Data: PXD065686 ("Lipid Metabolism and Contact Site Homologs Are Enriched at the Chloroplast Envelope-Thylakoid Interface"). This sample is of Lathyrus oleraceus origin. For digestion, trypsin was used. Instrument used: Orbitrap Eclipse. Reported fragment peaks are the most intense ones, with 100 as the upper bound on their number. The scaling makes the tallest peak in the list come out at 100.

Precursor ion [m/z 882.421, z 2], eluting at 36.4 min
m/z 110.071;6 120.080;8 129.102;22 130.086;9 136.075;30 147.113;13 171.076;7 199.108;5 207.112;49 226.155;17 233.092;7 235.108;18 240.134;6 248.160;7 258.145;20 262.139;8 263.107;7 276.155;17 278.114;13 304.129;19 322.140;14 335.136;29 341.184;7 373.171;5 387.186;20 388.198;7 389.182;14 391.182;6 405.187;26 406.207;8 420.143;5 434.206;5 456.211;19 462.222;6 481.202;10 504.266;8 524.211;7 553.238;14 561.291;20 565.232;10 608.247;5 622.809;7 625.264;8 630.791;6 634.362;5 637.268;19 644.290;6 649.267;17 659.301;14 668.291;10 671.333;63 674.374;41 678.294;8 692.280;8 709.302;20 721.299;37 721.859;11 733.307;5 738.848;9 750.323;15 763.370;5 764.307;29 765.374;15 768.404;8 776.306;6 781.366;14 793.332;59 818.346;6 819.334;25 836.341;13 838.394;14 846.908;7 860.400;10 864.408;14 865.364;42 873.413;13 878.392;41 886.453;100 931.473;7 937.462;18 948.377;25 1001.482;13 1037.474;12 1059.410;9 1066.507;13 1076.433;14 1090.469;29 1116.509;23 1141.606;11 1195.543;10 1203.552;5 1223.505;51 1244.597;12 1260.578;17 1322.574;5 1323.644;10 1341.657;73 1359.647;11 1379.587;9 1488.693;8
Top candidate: AYSTPKDDPDLGVEEK
Est. probability: 99%
Formula: C76H118N18O30; Monoisotopic mass: 1762.8261 Da; Explained intensity: 51%; Bonds covered: 14 of 15; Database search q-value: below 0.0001; Taxon: Pisum sativum; Observed mass: 1762.827 Da; Stretches of unproven order: P9-D10
Peak identities: y1 (147.113), y2 (276.155), y4 (504.266), y5 (561.291), y6 (674.374), y8 (886.453), y9 (1001.482), y10 (1116.509), y11 (1244.597), y11^2+ (622.809), y12 (1341.657), y12^2+ (671.333), y13^2+ (721.859), y14^2+ (765.374), y15^2+ (846.908), b2 (235.108), b3 (322.140), b7 (763.370), b8 (878.392), b10 (1090.469), b11 (1203.552), b12 (1260.578), b12^2+ (630.791), b13 (1359.647), b14 (1488.693), y1-H2O (129.102), y1-NH3 (130.086), y2-H2O (258.145), y3-H2O (387.186), y12-H2O (1323.644), y15-NH3^2+ (838.394), b3-H2O (304.129), a2 (207.112), parent-H2O^2+ (873.413), TP internal (199.108), PK internal (226.155), PKD internal (341.184), PKDD internal (456.211), PKDDPD internal (668.291), imm Y (136.075)